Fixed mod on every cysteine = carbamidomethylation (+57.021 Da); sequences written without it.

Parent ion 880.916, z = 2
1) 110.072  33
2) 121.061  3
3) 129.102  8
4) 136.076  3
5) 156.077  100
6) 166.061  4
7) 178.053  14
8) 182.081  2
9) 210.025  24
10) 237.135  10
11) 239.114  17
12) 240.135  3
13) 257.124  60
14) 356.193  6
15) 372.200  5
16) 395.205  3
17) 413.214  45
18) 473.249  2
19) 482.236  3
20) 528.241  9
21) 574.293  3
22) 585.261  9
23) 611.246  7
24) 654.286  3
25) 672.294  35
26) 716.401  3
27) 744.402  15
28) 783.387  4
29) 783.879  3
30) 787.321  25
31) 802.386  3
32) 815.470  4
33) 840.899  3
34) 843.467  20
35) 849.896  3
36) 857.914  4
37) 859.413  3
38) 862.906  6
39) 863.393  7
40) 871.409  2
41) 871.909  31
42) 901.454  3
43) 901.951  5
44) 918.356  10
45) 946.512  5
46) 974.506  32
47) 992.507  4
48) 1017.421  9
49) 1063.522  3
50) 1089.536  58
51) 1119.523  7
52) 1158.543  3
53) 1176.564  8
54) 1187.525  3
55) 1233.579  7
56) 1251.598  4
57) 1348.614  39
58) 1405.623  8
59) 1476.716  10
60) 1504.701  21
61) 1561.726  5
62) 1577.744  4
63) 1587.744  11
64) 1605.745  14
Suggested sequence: ASGRTTGIVMDSGDGVTH [secure]
Modified residues: none
Chemical formula: C70H117N23O28S
Calculated monoisotopic mass: 1759.8159 Da
Precursor neutral mass: 1759.817 Da
Specificity: one end was not made by the enzyme
Order taken from the database: A1-R4, G7-I8
Matched peaks: 156.077 is y1, 257.124 is y2, 356.193 is y3, 413.214 is y4, 528.241 is y5, 585.261 is y6, 672.294 is y7, 787.321 is y8, 918.356 is y9, 1017.421 is y10, 1187.525 is y12, 372.200 is b4, 473.249 is b5, 574.293 is b6, 744.402 is b8, 843.467 is b9, 974.506 is b10, 1089.536 is b11, 1176.564 is b12, 1233.579 is b13, 1348.614 is b14, 1405.623 is b15, 1504.701 is b16, 1605.745 is b17, 239.114 is y2-H2O, 395.205 is y4-H2O, 654.286 is y7-H2O, 1587.744 is b17-H2O, 716.401 is a8, 815.470 is a9, 946.512 is a10, 1476.716 is a16, 871.909 is parent-H2O++, 110.072 is imm(H)

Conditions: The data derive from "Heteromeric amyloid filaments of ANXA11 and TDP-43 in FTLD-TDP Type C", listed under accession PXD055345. Biological source: Homo sapiens. The digestion used chymotrypsin. Fragment spectra were generated by HCD and measured on Q Exactive Plus.